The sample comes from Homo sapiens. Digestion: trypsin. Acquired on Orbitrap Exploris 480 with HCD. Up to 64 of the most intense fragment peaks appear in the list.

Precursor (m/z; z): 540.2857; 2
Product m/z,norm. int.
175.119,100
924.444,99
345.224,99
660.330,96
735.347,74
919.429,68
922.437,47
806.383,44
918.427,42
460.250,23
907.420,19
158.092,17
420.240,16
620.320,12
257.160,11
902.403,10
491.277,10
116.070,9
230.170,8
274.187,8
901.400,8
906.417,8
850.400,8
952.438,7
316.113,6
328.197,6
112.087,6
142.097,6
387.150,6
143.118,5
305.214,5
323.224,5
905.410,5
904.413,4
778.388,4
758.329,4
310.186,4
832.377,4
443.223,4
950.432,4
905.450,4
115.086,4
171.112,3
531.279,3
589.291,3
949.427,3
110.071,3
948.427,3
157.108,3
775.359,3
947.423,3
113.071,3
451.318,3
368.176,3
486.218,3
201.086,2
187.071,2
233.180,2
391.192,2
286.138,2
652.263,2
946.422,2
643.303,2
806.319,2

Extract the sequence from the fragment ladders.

In neutral form, the 2+ precursor at m/z 540.2857 has a mass of 1078.557 Da.

y series, read from the C-terminus, beginning at water plus a proton (19.018):
y1 175.119: +156.101 = R
y2 274.187: +99.068 = V
y3 345.224: +71.037 = A
y4 460.250: +115.026 = D
y5 589.291: +129.041 = E
y6 660.330: +71.039 = A
What remains between the final y ion and the whole peptide (MH+)? 419.23 = D with the terminal +304.21

Reading the b ions from the N-terminus, with a proton (1.007) as the start:
b1 420.240: +419.233 = D with the terminal +304.21
b2 491.277: +71.037 = A
b3 620.320: +129.043 = E
b4 735.347: +115.027 = D
b5 806.383: +71.036 = A
b6 905.450: +99.067 = V
What is left from the last b ion to MH+ less water: 156.10 = R

Matched to (+304.21)-DAEDAVR, 1078.558 Da calc.

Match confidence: almost certain, 99%
What each peak is:
112.087,immonium R-NH3
143.118,int. AV-CO
157.108,y1-H2O
158.092,y1-NH3
171.112,int. AV
175.119,y1
187.071,int. DA
201.086,int. AE
257.160,y2-NH3
274.187,y2
286.138,int. DAV
305.214,cleaved tag
316.113,int. AED
328.197,y3-NH3
345.224,y3
387.150,int. AEDA
420.240,b1
443.223,y4-NH3
460.250,y4
491.277,b2
531.279,precursor-H2O++
589.291,y5
620.320,b3
643.303,y6-NH3
660.330,y6
735.347,b4
778.388,a5
806.383,b5
905.450,b6